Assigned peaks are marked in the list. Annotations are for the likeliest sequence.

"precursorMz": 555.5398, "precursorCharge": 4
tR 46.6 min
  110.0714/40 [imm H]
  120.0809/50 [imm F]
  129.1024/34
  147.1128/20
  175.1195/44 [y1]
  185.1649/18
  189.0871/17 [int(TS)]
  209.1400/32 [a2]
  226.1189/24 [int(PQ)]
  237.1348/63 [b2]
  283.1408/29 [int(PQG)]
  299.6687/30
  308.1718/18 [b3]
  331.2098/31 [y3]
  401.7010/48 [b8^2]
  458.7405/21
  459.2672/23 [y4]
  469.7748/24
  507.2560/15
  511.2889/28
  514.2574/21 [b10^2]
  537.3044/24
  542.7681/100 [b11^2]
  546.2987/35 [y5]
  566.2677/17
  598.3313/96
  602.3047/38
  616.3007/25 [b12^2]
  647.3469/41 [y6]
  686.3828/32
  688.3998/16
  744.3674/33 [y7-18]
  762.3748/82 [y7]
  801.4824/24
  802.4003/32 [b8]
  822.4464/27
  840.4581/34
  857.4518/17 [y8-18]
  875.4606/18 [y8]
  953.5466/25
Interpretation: HVAATAHNPQGFLIDTSQGVR
Conf.: 99%
Elemental formula: C96H151N31O30; Precursor error: +2.6 ppm; Share of listed intensity explained: 61%; Backbone bonds with an ion: 13 of 20; Source protein: Transmembrane emp24 domain-containing protein 6 (TMED6, Q8WW62); Residues: 83-103; Species: Homo sapiens

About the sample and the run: Organism: Homo sapiens. Sample conditions: clinical group: histologically normal; time: adult; material: pancreas; extract: basic reversed-phase peptide fractionation; method: basic reversed-phase fractionation, LTQ Orbitrap Elite; fraction: 16. Digestion: trypsin. The fragments were produced by HCD.